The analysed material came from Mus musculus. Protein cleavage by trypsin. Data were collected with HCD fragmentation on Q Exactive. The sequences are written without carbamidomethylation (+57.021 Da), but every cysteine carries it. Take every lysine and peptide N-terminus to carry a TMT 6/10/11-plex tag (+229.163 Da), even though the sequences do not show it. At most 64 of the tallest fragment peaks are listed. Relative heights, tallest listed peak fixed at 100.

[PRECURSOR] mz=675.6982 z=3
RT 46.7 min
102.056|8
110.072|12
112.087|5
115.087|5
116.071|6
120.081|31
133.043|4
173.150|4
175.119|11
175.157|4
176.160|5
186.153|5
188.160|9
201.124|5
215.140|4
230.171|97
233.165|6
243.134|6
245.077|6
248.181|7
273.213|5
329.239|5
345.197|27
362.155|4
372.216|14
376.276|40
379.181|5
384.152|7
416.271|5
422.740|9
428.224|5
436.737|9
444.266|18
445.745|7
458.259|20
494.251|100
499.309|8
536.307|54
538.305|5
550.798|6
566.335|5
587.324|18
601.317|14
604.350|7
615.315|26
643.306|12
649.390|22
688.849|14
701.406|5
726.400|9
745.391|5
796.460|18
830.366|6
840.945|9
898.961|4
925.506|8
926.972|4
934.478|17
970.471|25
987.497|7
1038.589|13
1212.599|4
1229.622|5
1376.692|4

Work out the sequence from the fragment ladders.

Precursor m/z 675.6982, charge 3+, neutral mass 2024.073 Da.

The y series is read from the C-terminus and starts from water plus a proton (19.018):
y1 376.276: +357.258 = K(+229.16)
y2 536.307: +160.031 = C(+57.02)
y3 649.390: +113.083 = L/I
y4 796.460: +147.070 = F
y5 925.506: +129.046 = E
y6 1038.589: +113.083 = L/I
Step from the final y ion to the whole peptide (MH+): 986.49 = an unassigned stretch

b series | from N-terminus | start H+ (1.007):
b1 345.197: +344.190 = D with the terminal +229.16
b2 444.266: +99.069 = V
b3 587.324: +143.058 = E(+14.02)
b? 987.497: +400.173 = an unassigned stretch
b? 1229.622: +242.125 = a gap, perhaps E + L/I
b? 1376.692: +147.070 = F
Last b ion to MH+ minus water: 630.38 = an unassigned stretch

Reading, N- to C-terminus: DVE[Methyl](400.173 Da)LEFLCK (unresolved stretches are given as masses). Mass does not tell L from I, so L stands for either.

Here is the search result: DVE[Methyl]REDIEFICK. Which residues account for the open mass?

RED weighs 400.171, for the gap of 400.173.
Calculated mass 2024.065 Da; observed 2024.073 Da.

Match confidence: 0.90
Fragment ions: 494.251 b6++; 230.171 tag ion; 536.307 y2+; 376.276 y1+; 120.081 imm(F); 345.197 b1+; 615.315 b8++; 970.471 b6-NH3+; 649.390 y3+; 587.324 b3+; 796.460 y4+; 444.266 b2+; 372.216 b4++; 688.849 b9++; 1038.589 y6+; 726.400 b4-NH3+; 840.945 y11++; 436.737 b5++; 925.506 y5+; 102.056 imm(E); 987.497 b6+; 243.134 int. VE[Methyl]; 550.798 b7++; 245.077 int. ED; 112.087 imm(R-NH3); 416.271 a2+; 745.391 b10++; 428.224 b5-NH3++; 1229.622 b8+; 1376.692 b9+; 133.043 imm(C(cam)); 215.140 int. VE[Methyl]-CO; 1212.599 b8-NH3+